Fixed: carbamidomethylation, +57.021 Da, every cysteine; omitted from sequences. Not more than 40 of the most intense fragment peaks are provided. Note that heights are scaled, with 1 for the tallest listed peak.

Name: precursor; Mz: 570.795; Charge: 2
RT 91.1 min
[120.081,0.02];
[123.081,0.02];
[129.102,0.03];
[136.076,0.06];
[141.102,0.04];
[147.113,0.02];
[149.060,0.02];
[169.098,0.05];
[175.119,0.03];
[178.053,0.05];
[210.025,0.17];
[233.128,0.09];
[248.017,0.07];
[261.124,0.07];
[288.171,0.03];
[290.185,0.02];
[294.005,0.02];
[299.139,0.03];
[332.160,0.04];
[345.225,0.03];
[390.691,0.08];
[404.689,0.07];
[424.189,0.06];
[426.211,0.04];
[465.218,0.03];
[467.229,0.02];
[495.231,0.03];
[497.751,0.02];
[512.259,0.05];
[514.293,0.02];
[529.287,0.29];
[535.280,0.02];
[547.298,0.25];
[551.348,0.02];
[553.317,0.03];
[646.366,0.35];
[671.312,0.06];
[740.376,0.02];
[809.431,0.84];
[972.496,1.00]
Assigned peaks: 175.119 (y1), 345.225 (y3), 547.298 (y4), 646.366 (y5), 809.431 (y6), 972.496 (y7), 535.280 (y8++), 169.098 (b2), 332.160 (b3), 495.231 (b4), 529.287 (y4-H2O), 141.102 (a2), 467.229 (a4), 233.128 (internal-PY-CO), 261.124 (internal-PY), 424.189 (internal-PYY), 136.076 (imm Y)
Top hit: APYYVW(+15.99)IGR
How sure: strong
Modifications: oxidation on W6
Molecular formula: C56H77N13O13
Explained intensity: 78%
Bonds covered: 7 of 8
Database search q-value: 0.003
From protein: Betaine lipid synthase (BTA1, Q6DN05)
Location: 261-269
Organism: Chlamydomonas reinhardtii
Order not fixed by the main ion series: I7-G8

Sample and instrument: Sample source (organism): Chlamydomonas reinhardtii. Experimental condition: material: isolated lipid droplets; treatment: nitrogen starvation; genotype: abhd1-1 knockout. The digest was prepared with trypsin. The spectra were recorded on Q Exactive HF.